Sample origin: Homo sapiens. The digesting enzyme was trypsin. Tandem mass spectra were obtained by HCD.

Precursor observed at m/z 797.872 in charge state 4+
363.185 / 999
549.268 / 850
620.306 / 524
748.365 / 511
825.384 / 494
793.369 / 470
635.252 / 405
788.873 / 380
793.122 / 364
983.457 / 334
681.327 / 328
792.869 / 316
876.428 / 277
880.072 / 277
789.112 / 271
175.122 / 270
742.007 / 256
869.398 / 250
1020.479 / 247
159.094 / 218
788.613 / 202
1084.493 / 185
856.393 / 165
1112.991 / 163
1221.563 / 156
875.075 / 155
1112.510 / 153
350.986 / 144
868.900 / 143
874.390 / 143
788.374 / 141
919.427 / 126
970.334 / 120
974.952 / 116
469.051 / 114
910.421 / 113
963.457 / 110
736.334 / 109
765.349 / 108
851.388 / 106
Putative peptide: AC[+57.0215]ATKPEELSVHN[+0.9840]NVSTQSNGSQQAWGMR
Match probability: 0.25
Other candidates: AC[+57.0215]ATKPEELSVHNN[+0.9840]VSTQSNGSQQAWGMR (0.25); AC[+57.0215]ATKPEELSVHNNVSTQSNGSQQAWGMR at M+1 (0.15); AC[+57.0215]ATKPEELSVHNNVSTQ[+0.9840]SNGSQQAWGMR (0.15)
Protein match: Band 4.1-like protein 5 (EPB41L5, Q9HCM4)
Location: 384-412
Organism: Homo sapiens
Peak labels, assuming the first: y3 = 363.185, y4 = 549.268, y5 = 620.306, y6 = 748.365, prec-H2O^4 = 793.369, b9-NH3 = 983.457, y7 = 876.428, y1 = 175.122, b8-H2O = 869.398, y9 = 1020.479, immonium W = 159.094, y11 = 1221.563, y8 = 963.457